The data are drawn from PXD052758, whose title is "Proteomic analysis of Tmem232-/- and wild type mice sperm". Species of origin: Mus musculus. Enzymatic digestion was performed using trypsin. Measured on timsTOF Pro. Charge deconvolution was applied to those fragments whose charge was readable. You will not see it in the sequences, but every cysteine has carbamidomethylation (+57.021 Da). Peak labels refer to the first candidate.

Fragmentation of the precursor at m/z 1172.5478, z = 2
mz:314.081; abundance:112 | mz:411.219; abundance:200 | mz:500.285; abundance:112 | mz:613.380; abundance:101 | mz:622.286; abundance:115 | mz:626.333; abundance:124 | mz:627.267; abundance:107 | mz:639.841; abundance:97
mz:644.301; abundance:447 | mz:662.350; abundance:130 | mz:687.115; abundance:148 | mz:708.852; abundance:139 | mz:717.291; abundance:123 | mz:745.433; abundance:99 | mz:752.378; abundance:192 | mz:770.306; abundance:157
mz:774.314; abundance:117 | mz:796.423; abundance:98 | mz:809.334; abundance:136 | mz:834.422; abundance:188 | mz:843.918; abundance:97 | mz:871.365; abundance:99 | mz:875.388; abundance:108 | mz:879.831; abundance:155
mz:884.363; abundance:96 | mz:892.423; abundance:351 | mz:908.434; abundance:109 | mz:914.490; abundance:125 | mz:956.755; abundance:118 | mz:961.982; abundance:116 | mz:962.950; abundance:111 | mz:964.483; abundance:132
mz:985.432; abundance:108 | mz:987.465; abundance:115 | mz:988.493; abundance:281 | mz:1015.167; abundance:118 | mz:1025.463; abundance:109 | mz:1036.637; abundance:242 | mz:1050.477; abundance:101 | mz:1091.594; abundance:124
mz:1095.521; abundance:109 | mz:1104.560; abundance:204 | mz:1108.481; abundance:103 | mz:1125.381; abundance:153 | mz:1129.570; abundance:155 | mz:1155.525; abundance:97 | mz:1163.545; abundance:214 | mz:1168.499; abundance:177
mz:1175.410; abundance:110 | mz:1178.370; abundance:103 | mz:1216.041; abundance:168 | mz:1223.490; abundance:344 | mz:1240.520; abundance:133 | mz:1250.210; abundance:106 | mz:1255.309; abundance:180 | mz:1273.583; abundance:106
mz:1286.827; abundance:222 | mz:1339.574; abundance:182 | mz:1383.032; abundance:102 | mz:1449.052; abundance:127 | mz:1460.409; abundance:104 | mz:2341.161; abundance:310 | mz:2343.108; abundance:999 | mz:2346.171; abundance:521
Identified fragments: 627.267 (b(6)-NH3) | 644.301 (b(6)) | 770.306 (y(6)) | 875.388 (b(8)-NH3) | 892.423 (b(8)) | 988.493 (b(9)-NH3) | 1104.560 (b(10)) | 1163.545 (precursor-H2O 2+) | 1223.490 (y(11)-NH3) | 1240.520 (y(11)) | 1339.574 (y(12))
Top candidate: DIMGNIFTLVQEGGVCGYNEK
Posterior probability: 0.90
Also possible: nothing close
Mods: only the fixed ones; Precursor error: -2.8 ppm; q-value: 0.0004; Neutral mass: 2343.081 Da